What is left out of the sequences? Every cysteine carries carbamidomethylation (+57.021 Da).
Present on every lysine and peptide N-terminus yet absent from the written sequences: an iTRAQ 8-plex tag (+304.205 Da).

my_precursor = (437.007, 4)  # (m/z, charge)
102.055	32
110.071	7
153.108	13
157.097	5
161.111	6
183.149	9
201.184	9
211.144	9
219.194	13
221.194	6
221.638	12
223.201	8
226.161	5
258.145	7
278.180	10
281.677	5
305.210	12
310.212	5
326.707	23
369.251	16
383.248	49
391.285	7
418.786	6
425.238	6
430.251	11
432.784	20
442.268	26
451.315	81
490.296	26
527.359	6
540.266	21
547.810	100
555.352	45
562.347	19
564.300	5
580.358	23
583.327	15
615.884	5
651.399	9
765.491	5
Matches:
- HLPIVDDAEK	confident
PTMs: only the fixed ones
Chemical formula: C64[13C]14H129N19[15N]2O23
Calculated mass: 1743.9981 Da
Backbone bonds with an ion: 9 of 9
Protein: CBS domain-containing protein (PHATRDRAFT_47178, B7G2R8)
Taxon: Phaeodactylum tricornutum
Observed mass: 1743.999 Da
Order taken from the database: none
Fragment annotation:
  547.810 b7 2+
  451.315 y1
  383.248 b4 2+
  555.352 b2
  102.055 imm(E)
  442.268 b1
  490.296 b6 2+
  326.707 b3 2+
  580.358 y2
  540.266 internal PIVDD
  432.784 b5 2+
  562.347 y2-H2O
  583.327 b8 2+
  221.638 b1 2+
  305.210 whole tag
  278.180 b2 2+
  183.149 internal LP-CO
  211.144 internal LP
  651.399 y3
  110.071 imm(H)
  425.238 internal PIVD
  527.359 a2
  226.161 y1 2+
  765.491 b4
  310.212 internal PIV
  281.677 y2-H2O 2+

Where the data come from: The sample was taken from Phaeodactylum tricornutum. Conditions of this sample: material: cells. The digest was prepared with trypsin. Acquisition instrument: LTQ Orbitrap Velos.